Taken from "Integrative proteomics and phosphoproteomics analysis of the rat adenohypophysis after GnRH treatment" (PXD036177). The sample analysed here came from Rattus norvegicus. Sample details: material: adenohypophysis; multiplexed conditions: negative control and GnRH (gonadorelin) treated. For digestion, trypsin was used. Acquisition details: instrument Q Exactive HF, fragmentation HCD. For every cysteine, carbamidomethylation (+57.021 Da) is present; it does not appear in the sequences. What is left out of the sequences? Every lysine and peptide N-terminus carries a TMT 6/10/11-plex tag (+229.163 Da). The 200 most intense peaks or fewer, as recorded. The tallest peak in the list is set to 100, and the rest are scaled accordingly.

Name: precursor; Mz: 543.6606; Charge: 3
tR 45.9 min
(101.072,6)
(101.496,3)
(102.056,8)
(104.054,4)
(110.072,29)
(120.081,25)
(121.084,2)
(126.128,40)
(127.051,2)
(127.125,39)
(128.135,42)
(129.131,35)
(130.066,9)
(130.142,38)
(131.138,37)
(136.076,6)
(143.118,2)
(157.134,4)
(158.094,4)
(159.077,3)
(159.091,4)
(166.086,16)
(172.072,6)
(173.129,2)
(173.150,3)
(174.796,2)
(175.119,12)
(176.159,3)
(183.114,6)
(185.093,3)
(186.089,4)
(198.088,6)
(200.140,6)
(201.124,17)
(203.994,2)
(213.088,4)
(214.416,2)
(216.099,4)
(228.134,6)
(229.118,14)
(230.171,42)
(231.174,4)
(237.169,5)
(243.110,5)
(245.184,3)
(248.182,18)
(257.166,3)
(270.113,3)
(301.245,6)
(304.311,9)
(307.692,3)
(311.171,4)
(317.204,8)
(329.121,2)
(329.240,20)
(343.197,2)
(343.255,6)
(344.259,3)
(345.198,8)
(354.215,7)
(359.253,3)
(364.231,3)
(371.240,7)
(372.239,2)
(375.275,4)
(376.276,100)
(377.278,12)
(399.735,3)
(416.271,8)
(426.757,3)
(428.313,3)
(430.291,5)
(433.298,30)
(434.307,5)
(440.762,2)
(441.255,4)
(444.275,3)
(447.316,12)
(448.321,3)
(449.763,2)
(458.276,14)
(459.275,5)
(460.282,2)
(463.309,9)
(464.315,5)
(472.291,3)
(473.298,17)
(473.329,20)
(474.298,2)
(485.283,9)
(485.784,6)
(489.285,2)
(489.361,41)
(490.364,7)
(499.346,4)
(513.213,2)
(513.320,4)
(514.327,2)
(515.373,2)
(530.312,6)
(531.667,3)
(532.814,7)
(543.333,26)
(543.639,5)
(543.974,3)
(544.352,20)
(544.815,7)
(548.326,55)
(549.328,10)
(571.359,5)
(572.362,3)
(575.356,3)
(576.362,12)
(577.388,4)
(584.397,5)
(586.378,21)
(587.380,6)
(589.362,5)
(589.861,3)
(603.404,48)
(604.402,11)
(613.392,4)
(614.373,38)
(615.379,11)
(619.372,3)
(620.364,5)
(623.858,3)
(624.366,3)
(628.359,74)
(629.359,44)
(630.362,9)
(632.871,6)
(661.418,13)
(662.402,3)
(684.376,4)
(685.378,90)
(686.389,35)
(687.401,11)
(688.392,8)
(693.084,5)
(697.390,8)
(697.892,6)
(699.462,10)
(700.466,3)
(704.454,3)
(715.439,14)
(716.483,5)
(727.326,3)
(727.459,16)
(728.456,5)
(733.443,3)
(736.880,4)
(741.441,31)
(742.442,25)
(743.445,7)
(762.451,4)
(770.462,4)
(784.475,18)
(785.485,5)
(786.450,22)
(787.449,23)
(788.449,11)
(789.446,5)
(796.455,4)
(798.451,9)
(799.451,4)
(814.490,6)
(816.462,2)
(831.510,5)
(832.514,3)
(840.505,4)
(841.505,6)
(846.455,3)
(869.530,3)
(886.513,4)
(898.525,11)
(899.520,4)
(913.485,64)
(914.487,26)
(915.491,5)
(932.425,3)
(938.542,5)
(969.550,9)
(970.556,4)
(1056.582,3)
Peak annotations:
y(1)	376.276
y(2)	489.361
y(2)²⁺	245.184
y(3)	603.404
y(4)	716.483
y(5)	831.510
y(7)²⁺	530.312
b(1)	329.240
b(2)	416.271
b(3)	473.298
b(5)	685.378
b(6)	798.451
b(7)	913.485
y(1)-NH3	359.253
y(3)-NH3	586.378
y(4)-NH3	699.462
y(5)-NH3	814.490
a(1)	301.245
a(6)	770.462
tag ion	230.171
reporter	126.128
reporter	127.125
reporter	128.135
reporter	129.131
reporter	130.142
reporter	131.138
tag ion M+1	231.174
y(1) M+1	377.278
b(3) M+1	474.298
y(2) M+1	490.364
y(3)-NH3 M+1	587.380
y(4)-NH3 M+1	700.466
b(6) M+1	799.451
y(5) M+1	832.514
b(7) M+1	914.487
b(7) M+2	915.491
Peptide: VSGPDLDLNLK (confidence 99%)
Modified residues: only the fixed ones
Chemical formula: C67[13C]8H127N15[15N]2O22
Precursor mass error: +3.0 ppm
Matched intensity: 39%
Protein match: AHNAK nucleoprotein (Ahnak, A0ABK0LFP9)
Protein's organism: Rattus norvegicus
Precursor neutral mass: 1627.960 Da
Likely interfering peptide: SPVDIVTGGISPVR/3 at m/z 542.65, with y(1) 175.119, y(3) 371.240, y(4) 458.276, b(3) 513.320, y(5) 571.359, y(8) 786.450, b(6) 840.505